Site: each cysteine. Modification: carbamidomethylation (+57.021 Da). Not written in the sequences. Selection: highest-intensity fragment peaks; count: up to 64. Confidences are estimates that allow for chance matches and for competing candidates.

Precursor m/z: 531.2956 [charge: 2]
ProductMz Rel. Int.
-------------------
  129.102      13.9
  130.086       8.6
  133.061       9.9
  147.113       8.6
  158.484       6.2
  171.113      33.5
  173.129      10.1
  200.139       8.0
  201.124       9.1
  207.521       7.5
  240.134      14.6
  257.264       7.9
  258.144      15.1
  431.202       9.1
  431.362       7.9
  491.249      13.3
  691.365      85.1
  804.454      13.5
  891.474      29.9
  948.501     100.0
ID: IGSLSISEQK, probability 0.99
Calculated monoisotopic mass: 1060.5764 Da | Explained intensity: 86% | Bond coverage: 6 of 9 | From protein: Calpain-7-like isoform X1 (LOC113498687, A0A7E5W1U8) | Residues: 149-158 | Species: Trichoplusia ni | Neutral mass: 1060.577 Da | Residues whose order the peaks leave open: S5-I6, S7-Q9
Fragment ions: 129.102: y1-H2O | 130.086: y1-NH3 | 147.113: y1 | 171.113: b2 | 173.129: internal-SL-CO | 201.124: internal-SL | 240.134: b3-H2O | 258.144: b3 | 491.249: y4 | 691.365: y6 | 804.454: y7 | 891.474: y8 | 948.501: y9

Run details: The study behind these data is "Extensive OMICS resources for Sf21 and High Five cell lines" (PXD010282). The study covers Spodoptera frugiperda and Trichoplusia ni. The sample: strain: High Five; material: cells; extract: tryptic peptides, high pH reversed-phase prefractionated; method: MaxQuant Andromeda peak list, HCD FTMS. Enzyme used for proteolysis: trypsin. The software merged each recognised isotope cluster into one peak at charge 1.